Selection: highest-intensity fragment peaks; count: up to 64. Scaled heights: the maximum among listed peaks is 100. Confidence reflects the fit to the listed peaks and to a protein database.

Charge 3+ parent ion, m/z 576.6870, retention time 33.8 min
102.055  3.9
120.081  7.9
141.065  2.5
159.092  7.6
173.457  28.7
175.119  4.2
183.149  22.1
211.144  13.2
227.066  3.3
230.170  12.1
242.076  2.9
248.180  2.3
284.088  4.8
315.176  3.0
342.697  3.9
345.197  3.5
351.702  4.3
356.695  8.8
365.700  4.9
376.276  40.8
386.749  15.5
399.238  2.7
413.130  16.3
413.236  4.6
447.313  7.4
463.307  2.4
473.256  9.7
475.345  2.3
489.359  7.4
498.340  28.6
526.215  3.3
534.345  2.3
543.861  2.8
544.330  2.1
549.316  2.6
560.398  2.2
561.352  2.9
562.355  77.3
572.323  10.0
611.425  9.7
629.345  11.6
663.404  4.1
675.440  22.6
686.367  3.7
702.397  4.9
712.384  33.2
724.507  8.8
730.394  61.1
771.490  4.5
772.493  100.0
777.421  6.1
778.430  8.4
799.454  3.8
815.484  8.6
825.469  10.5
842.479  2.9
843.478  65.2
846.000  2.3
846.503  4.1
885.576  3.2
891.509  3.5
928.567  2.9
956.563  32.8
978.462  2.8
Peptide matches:
* (tmt)-DQVGTLLPLWK(tmt) [0.99]
Monoisotopic mass: 1727.0387 Da; Intensity explained: 71%; Bond coverage: 10 of 10; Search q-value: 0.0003; Protein match: Dynein axonemal intermediate chain 1 (DNAI1, Q9UI46); Protein's organism: Homo sapiens; Precursor neutral mass: 1727.039 Da; Residues the ladder does not order: none
Peak annotations:
- y1, 376.28
- y2, 562.36
- y3, 675.44
- y4, 772.49
- y4^2, 386.75
- y5, 885.58
- b1, 345.20
- b2, 473.26
- b3, 572.32
- b4, 629.35
- b5, 730.39
- b6, 843.48
- b7, 956.56
- b5-18, 712.38
- b6-18, 825.47
- a3, 544.33
- a5, 702.40
- a6, 815.48
- a7, 928.57
- int. LP-28, 183.15
- int. LP, 211.14
- immonium W, 159.09
- tag ion, 230.17

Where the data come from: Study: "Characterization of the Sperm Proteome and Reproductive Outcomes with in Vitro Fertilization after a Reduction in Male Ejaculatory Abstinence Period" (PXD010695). The biological source of the sample is Homo sapiens. The study asks why semen from a short ejaculatory abstinence gives better sperm quality and IVF outcomes. Normal men gave a semen sample after 3–7 days of abstinence and a second one after 1–3 hours, and sperm proteomes and protein lysine modifications were compared between the two abstinence periods. Sample details: material: sperm from semen; clinical group: normal. Protein cleavage by trypsin. The fragmentation method was HCD, and the measurements were made on Orbitrap Fusion.